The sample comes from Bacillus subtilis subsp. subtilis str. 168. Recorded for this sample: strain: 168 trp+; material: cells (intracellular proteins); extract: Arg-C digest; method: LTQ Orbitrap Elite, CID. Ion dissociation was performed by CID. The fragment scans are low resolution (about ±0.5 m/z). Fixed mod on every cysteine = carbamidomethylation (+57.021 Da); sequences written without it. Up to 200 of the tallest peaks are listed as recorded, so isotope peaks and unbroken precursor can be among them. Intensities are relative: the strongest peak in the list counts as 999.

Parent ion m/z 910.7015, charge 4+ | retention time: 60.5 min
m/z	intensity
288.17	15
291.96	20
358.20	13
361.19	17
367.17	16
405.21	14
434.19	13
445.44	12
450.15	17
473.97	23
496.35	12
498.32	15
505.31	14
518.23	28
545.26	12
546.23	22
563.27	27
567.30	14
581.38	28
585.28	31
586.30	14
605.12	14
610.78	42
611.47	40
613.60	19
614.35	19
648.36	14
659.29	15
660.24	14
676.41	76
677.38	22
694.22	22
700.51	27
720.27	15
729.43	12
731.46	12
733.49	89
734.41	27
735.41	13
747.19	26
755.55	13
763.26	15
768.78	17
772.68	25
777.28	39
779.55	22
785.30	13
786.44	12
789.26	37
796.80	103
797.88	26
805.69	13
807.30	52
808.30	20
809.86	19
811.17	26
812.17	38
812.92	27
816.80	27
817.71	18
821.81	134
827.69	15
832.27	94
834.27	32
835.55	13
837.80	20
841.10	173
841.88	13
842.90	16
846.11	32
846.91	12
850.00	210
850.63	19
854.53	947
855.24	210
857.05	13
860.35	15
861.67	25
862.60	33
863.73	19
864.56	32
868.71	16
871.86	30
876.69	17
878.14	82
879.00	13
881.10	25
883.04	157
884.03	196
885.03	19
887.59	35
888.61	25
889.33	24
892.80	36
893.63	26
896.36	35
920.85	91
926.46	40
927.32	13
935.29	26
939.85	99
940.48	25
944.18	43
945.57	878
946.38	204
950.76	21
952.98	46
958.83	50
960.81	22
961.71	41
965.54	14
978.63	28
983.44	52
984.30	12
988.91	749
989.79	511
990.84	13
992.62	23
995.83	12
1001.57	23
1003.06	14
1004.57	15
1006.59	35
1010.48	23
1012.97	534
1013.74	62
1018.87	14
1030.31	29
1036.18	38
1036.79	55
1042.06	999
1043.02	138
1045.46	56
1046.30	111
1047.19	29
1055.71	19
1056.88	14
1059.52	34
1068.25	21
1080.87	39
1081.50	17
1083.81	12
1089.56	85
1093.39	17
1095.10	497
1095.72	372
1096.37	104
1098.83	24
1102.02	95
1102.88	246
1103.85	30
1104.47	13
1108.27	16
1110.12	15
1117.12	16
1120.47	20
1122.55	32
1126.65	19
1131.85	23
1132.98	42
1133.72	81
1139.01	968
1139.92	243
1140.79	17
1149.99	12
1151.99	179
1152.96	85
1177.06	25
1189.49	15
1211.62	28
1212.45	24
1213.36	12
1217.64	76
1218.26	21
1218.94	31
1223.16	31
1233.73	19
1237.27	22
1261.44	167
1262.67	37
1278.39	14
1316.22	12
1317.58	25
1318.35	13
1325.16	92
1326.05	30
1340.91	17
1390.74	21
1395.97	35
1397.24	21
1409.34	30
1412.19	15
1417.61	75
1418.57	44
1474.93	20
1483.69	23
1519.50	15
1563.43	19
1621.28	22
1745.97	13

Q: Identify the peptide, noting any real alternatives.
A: IIMCSAMGQQSMVIDAIQAGAKDFIVKPFQADR, high, 99%

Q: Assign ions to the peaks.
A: 518.23 (b4); 676.41 (b6); 677.38 (b6 M+1); 733.49 (y6); 734.41 (y6 M+1); 796.80 (y14²⁺); 807.30 (b7); 808.30 (b7 M+1); 832.27 (y15²⁺); 841.10 (y23³⁺); 945.57 (y26³⁺); 988.91 (y27³⁺); 1012.97 (y28³⁺); 1095.10 (y30³⁺); 1102.02 (y20²⁺); 1139.01 (y31³⁺); 1151.99 (y21²⁺); 1325.16 (y24²⁺)

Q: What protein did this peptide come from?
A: Chemotaxis protein CheY (cheY, P24072), residues 78 to 110.

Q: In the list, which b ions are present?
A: b4, b6 and b7.

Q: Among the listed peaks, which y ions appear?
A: y6, y14, y15, y20, y21, y23, y24, y26, y27, y28, y30 and y31.